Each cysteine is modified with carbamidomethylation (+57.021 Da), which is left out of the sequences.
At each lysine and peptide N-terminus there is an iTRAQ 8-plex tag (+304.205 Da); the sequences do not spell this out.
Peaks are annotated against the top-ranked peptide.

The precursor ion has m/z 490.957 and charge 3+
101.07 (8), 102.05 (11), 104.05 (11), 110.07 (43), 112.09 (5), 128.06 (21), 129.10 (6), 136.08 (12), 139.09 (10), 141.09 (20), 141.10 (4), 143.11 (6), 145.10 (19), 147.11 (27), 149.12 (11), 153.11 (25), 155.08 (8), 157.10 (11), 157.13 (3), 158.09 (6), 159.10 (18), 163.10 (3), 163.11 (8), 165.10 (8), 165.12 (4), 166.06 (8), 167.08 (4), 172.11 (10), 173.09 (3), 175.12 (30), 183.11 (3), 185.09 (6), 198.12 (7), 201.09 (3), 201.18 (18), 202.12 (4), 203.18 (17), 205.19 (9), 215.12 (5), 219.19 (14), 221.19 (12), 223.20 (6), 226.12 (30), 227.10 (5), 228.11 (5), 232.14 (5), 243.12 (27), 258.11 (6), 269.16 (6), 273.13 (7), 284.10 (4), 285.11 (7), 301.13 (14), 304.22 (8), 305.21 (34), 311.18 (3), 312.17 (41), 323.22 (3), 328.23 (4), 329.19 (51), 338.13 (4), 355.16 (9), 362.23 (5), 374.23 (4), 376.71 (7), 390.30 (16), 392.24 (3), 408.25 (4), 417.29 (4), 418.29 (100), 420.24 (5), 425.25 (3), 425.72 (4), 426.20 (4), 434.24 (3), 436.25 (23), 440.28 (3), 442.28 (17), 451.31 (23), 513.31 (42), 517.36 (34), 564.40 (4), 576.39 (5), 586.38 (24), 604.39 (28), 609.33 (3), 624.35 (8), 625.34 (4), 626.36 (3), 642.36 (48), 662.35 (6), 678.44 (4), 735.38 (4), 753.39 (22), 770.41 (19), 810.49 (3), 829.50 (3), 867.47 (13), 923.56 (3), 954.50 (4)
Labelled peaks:
175.12: y1 +R
232.14: y2 +G
329.19: y3 +P
165.10: y3(2+)
442.28: y4 +L
513.31: y5 +A
642.36: y6 +E
770.41: y7 +Q
867.47: y8 +P
434.24: y8(2+)
954.50: y9 +S
418.29: b1 +I
517.36: b2 +V
604.39: b3 +S
829.50: b5 +PQ
158.09: y1-NH3
215.12: y2-NH3
311.18: y3-H2O
312.17: y3-NH3
425.25: y4-NH3
624.35: y6-H2O
625.34: y6-NH3
753.39: y7-NH3
376.71: y7-H2O(2+)
425.72: y8-NH3(2+)
586.38: b3-H2O
390.30: a1
576.39: a3
155.08: int PG
157.10: int SP-CO
167.08: int SP-H2O
173.09: int EA-CO
185.09: int SP
198.12: int PQ-CO
201.09: int EA
226.12: int PQ
258.11: int QE
355.16: int PQE
426.20: int PQEA
101.07: imm. Q
102.05: imm. E
112.09: imm. R-NH3
Interpretation: IVSPQEALPGR (prob. 0.99)
Modifications: only the fixed ones
Calculated mass: 1469.8509 Da
Share of listed intensity explained: 53%
Protein: Mitochondrial peptide methionine sulfoxide reductase (MSRA, A0A8C2QTI4)
Taxon: Capra hircus
Neutral mass: 1469.849 Da

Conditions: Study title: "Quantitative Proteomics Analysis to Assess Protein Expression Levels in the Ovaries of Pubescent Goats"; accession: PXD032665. Sample source (organism): Capra hircus. Sample details: strain: Anhui white goat; material: ovary; itraq mix: prepubertal and pubertal ovaries. Enzyme: trypsin. Spectra from Q Exactive HF.